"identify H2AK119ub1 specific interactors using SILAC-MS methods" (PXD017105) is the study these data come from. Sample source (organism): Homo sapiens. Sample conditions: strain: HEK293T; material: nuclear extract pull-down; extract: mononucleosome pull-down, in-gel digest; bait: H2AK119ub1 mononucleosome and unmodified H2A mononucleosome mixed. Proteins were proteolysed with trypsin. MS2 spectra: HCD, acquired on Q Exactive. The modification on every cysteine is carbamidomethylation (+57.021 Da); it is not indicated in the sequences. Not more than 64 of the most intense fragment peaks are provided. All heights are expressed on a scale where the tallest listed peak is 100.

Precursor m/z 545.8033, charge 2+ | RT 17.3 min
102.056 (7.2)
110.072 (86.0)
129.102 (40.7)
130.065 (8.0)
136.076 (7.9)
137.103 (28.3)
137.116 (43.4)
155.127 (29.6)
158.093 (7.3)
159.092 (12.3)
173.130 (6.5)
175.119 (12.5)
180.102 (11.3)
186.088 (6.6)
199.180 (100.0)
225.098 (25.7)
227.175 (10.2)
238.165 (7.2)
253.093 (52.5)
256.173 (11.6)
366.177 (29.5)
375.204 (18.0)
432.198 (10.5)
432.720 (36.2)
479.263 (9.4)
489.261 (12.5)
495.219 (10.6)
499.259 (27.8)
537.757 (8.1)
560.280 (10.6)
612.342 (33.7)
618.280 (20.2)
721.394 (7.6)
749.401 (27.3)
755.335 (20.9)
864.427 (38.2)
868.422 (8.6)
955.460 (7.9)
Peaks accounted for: 102.056 = immonium E, 110.072 = immonium H, 137.116 = y1-H2O, 155.127 = y1, 199.180 = a2, 225.098 = int(DH-CO), 227.175 = b2, 238.165 = y2-H2O, 253.093 = int(DH), 256.173 = y2, 366.177 = int(IDH), 375.204 = y6(2+), 432.720 = y7(2+), 479.263 = b4, 489.261 = y8(2+), 495.219 = int(DHLE), 499.259 = y4, 612.342 = y5, 721.394 = b6, 749.401 = y6, 864.427 = y7
Match: LIDHLENTK[Label:13C(6)15N(2)]
How sure: firm
Modified residues: a heavy SILAC label on K9; Intensity explained: 73%; Cleavages seen: 8 of 8; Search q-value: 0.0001; Protein: Probable ATP-dependent RNA helicase DDX47 (DDX47, Q9H0S4); Residues: 153-161; Organism: Homo sapiens; Observed mass: 1089.592 Da